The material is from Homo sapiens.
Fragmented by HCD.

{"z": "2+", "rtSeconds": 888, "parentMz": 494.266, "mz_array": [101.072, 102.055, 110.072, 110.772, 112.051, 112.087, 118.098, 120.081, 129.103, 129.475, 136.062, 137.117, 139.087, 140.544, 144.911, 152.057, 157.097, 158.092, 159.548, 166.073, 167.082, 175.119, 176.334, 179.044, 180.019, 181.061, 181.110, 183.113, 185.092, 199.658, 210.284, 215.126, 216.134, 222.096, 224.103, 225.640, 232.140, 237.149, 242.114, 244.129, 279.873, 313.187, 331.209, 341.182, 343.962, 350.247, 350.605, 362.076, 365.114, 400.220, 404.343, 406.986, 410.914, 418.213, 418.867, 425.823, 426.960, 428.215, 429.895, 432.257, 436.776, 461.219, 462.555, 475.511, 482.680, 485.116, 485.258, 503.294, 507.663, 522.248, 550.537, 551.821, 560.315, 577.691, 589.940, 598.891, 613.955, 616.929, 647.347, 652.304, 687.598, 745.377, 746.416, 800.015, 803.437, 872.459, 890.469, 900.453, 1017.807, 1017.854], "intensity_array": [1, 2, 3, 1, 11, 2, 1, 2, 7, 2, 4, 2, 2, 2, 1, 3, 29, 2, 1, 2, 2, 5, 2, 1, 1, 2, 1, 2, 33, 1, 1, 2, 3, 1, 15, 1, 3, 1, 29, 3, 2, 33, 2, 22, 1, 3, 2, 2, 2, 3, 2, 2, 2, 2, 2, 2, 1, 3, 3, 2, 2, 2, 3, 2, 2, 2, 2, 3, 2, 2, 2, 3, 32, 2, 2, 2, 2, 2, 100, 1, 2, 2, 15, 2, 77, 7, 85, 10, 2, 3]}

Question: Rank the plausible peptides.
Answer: PSGVSGATVGR (99%)

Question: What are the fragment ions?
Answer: 647.347 is y7; 890.469 is y10; 803.437 is y9; 313.187 is a4; 185.092 is b2; 560.315 is y6; 242.114 is b3; 157.097 is a2; 341.182 is b4; 746.416 is y8; 224.103 is b3-H2O; 872.459 is y10-H2O; 175.119 is y1; 232.140 is y2; 428.215 is b5; 400.220 is a5; 503.294 is y5; 244.129 is internal SGV; 432.257 is y4; 485.258 is p-H2O 2+; 167.082 is b2-H2O; 112.087 is R-NH3 immonium; 158.092 is y1-NH3; 331.209 is y3

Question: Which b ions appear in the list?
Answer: b2, b3, b4 and b5.

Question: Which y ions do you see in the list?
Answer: y1, y2, y3, y4, y5, y6, y7, y8, y9 and y10.

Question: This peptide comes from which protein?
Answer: Protein ARK2N (ARK2N, Q96B23), residues 128 to 138.

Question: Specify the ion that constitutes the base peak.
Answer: Peak m/z 647.347 -> y7: the last 7 residues (SGATVGR), charge 1+.